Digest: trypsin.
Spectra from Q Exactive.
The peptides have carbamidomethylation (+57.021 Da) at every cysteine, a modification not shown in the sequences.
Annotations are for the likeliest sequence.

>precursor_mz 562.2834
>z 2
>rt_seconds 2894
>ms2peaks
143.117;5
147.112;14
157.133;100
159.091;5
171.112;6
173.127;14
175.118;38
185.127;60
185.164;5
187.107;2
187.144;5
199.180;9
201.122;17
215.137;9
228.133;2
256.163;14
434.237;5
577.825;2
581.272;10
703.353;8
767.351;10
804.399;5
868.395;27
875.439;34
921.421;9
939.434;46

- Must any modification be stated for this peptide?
  Yes, list oxidation on M6.

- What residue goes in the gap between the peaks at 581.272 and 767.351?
  Difference 186.079, in line with tryptophan (W) (residue mass 186.079).

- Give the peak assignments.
  147.112 y1; 157.133 a2; 159.091 imm. W; 185.127 b2; 256.163 b3; 434.237 y3; 581.272 y4; 703.353 y5-CH4SO; 767.351 y5; 804.399 y6-CH4SO; 868.395 y6; 875.439 y7-CH4SO; 921.421 y7-H2O; 939.434 y7

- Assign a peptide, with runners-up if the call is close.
  ALATWM[Oxidation]TWK
Reliability: 99%

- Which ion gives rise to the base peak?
  m/z 157.133 is identified as a2, representing the first 2 residues (AL), charge 1+, minus CO.